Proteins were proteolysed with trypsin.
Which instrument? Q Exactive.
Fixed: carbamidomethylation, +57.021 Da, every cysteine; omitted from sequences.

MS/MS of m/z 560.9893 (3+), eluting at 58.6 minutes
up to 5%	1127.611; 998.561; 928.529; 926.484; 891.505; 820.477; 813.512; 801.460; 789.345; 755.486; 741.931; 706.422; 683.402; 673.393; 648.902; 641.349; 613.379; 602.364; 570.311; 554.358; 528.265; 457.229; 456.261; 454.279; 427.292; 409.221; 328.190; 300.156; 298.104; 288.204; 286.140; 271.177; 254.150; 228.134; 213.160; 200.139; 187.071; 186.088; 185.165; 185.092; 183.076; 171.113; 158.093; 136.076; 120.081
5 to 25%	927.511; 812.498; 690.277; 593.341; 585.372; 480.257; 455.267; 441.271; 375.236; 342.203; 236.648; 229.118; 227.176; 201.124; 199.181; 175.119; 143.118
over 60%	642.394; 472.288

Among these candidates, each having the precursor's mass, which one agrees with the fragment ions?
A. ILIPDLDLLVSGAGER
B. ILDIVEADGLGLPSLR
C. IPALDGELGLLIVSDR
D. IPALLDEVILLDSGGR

Best fit: B
Matches (b and y ions) = 2 for A, 15 for B, 1 for C and 1 for D.

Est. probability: 98%
Annotated peaks:
int(GL-CO): 143.118
y(1)-NH3+: 158.093
int(GL): 171.113
y(1)+: 175.119
int(PS): 185.092
int(IV-CO): 185.165
int(AD): 187.071
a(2)+: 199.181
int(SL): 201.124
int(IV): 213.160
b(2)+: 227.176
y(4)-NH3++: 228.134
int(LD): 229.118
y(4)++: 236.648
y(2)-NH3+: 271.177
int(DGL): 286.140
y(2)+: 288.204
int(VEA): 300.156
int(DIV): 328.190
b(3)+: 342.203
y(3)+: 375.236
int(LDIV): 441.271
y(4)-H2O+: 454.279
int(DIVE): 457.229
y(4)+: 472.288
b(5)+: 554.358
y(5)+: 585.372
y(6)+: 642.394
b(6)+: 683.402
y(8)+: 812.498
b(9)+: 926.484
y(10)+: 998.561
y(11)+: 1127.611
Probably mixed in: AQM[Oxidation]DDLVANLLAAYR (3+), giving y(3)+ 409.221, y(4)+ 480.257, y(5)+ 593.341, b(6)+ 690.277, y(6)+ 706.422, b(7)+ 789.345, y(8)+ 891.505